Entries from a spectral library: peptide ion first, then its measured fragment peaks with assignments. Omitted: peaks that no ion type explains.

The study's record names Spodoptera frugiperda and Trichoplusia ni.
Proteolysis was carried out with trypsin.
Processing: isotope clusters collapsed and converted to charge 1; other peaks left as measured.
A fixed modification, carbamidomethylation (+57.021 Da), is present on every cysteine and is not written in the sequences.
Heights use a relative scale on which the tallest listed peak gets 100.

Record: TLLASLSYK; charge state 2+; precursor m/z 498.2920
129.1021 ... 9 y1-H2O
130.0863 ... 4 y1-NH3
136.0755 ... 8 imm Y
147.1126 ... 10 y1
157.1333 ... 3 int. LA-CO
173.1283 ... 19 int. SL-CO
185.1283 ... 4 int. LA
187.1438 ... 100 a2
201.1230 ... 6 int. SL
215.1387 ... 24 b2
254.1493 ... 5 int. LAS-H2O
270.1444 ... 3 int. SLS-H2O
272.1595 ... 5 int. LAS
288.1565 ... 2 int. SLS
310.1754 ... 11 y2
359.1900 ... 3 int. ASLS
397.2074 ... 15 y3
510.2922 ... 4 y4
597.3223 ... 11 y5
668.3623 ... 24 y6
781.4434 ... 24 y7
Reliability: secure

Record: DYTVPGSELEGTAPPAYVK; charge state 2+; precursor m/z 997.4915
129.1024 ... 5 y1-H2O
136.0756 ... 8 imm Y
147.1128 ... 8 y1
155.0815 ... 4 int. PG
242.1136 ... 5 int. PGS
246.1812 ... 6 y2
251.1026 ... 31 a2
266.1497 ... 5 int. APP
279.0975 ... 32 b2
362.1345 ... 100 b3-H2O
371.1559 ... 16 int. PGSE
380.1450 ... 36 b3
409.2446 ... 5 y3
429.2135 ... 8 int. PPAY
461.2030 ... 11 b4-H2O
484.2398 ... 8 int. PGSEL
528.2825 ... 10 int. PPAYV
577.3345 ... 7 y5
613.2830 ... 9 int. PGSELE
674.3870 ... 88 y6
745.4247 ... 14 y7
846.4739 ... 4 y8
903.4934 ... 19 y9
1032.5370 ... 12 y10
1145.6221 ... 8 y11
1418.7159 ... 4 y14
1497.7587 ... 7 y15-H2O
1515.7689 ... 51 y15
Reliability: secure

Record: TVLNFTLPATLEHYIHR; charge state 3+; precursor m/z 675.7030
110.0717 ... 14 imm H
120.0811 ... 30 imm F
136.0758 ... 27 imm Y
169.0973 ... 7 int. PA
173.1285 ... 78 a2
175.1190 ... 30 y1
183.1133 ... 8 b2-H2O
187.1432 ... 7 int. TL-CO
201.1234 ... 43 b2
215.1389 ... 12 int. TL
228.1343 ... 16 int. LN
243.1338 ... 11 int. LE
262.1185 ... 9 int. NF
314.2071 ... 7 b3
854.4278 ... 9 y6
1068.5615 ... 14 y8
1236.6494 ... 100 y10
Reliability: probable
Competing matches: TVINFTLPATLEHYIHR - outside chance

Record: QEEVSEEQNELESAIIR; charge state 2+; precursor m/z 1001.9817
175.1189 ... 43 y1
217.0817 ... 11 int. SE
229.1180 ... 9 int. EV
230.1133 ... 20 a2
240.0978 ... 32 b2-H2O
241.0815 ... 47 b2-NH3
258.1085 ... 42 b2
288.2029 ... 23 y2
346.1240 ... 10 int. SEE
369.1403 ... 38 b3-H2O
370.1235 ... 49 b3-NH3
387.1508 ... 57 b3
401.2866 ... 18 y3
468.2089 ... 22 b4-H2O
469.1946 ... 18 b4-NH3
472.3238 ... 13 y4
556.2259 ... 10 b5-NH3
559.3557 ... 46 y5
688.3985 ... 31 y6
801.4824 ... 37 y7
930.5240 ... 22 y8
1044.5671 ... 45 y9
1155.6058 ... 17 y10-NH3
1172.6263 ... 41 y10
1283.6523 ... 15 y11-H2O
1301.6685 ... 55 y11
1430.7104 ... 31 y12
1500.7257 ... 12 y13-NH3
1517.7430 ... 100 y13
1616.8088 ... 25 y14
1745.8527 ... 16 y15
Reliability: secure

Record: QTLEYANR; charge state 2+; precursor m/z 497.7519
136.0758 ... 32 imm Y
158.0924 ... 17 y1-NH3
175.1191 ... 100 y1
212.1030 ... 29 b2-H2O
360.1955 ... 25 y3
523.2630 ... 59 y4
634.2902 ... 18 y5-H2O
652.3036 ... 43 y5
765.3879 ... 41 y6
Reliability: secure